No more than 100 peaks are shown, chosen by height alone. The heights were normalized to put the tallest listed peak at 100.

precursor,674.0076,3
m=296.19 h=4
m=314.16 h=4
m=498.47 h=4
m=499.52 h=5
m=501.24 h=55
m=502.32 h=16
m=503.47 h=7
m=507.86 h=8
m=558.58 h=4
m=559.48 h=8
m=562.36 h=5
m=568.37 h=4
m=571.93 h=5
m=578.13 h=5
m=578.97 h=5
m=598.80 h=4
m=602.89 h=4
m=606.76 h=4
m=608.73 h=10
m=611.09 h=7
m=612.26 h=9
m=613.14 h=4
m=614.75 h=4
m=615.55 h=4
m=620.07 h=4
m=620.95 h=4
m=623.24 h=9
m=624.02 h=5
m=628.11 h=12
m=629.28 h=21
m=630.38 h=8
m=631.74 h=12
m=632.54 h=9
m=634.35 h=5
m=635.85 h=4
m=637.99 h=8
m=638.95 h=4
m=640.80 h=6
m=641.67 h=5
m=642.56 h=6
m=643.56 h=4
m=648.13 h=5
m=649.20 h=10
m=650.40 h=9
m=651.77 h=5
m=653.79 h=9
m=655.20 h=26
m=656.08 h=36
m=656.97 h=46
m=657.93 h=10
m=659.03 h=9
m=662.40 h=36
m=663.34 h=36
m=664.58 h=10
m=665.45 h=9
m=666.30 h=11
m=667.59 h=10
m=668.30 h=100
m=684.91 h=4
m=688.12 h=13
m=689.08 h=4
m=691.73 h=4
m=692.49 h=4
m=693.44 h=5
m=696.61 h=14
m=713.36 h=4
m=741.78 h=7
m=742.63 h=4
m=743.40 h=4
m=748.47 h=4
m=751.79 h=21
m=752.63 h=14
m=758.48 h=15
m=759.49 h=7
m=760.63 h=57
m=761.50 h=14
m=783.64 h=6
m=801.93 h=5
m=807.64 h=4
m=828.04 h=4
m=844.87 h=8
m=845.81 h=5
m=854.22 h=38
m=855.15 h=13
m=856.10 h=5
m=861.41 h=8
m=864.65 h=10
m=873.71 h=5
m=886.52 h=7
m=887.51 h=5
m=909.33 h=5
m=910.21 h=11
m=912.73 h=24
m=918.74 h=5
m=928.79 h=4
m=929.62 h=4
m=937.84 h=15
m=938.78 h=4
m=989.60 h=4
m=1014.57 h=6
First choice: QGQPKPELQQQEQPEQK
Probability: 99%
Mods: none
Chemical formula: C85H138N26O31
Calculated monoisotopic mass: 2019.0021 Da
Mass error: -0.6 ppm
Share of listed intensity explained: 35%
Protein's organism: Homo sapiens
Order taken from the database: Q1-Q3, P4-Q9, P14-K17
Fragment ions: y(4) = 501.24, y(5) = 629.28, y(6) = 758.48, y(7) = 886.52, y(8) = 1014.57, y(14)(2+) = 854.22, b(3) = 314.16, b(12)(2+) = 696.61, b(13)(2+) = 760.63, b(15)-H2O(2+) = 864.65, y(5)-NH3 or y(15)(3+) = 612.26, b(11)(2+) or y(16)(3+) = 631.74, p-H2O(3+) = 668.30, y(4) iso1 = 502.32, y(5) iso1 = 630.38, y(6) iso1 = 759.49, y(7) iso1 = 887.51

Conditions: Organism(s): Homo sapiens. The sample: material: breast cancer cell line chromatin; extract: chromatin immunoprecipitation (RIME). The digestion used trypsin. The peptide ions were fragmented by CID; the mass spectrometer was LTQ Orbitrap Velos. The fragment scans are low resolution (about ±0.5 m/z).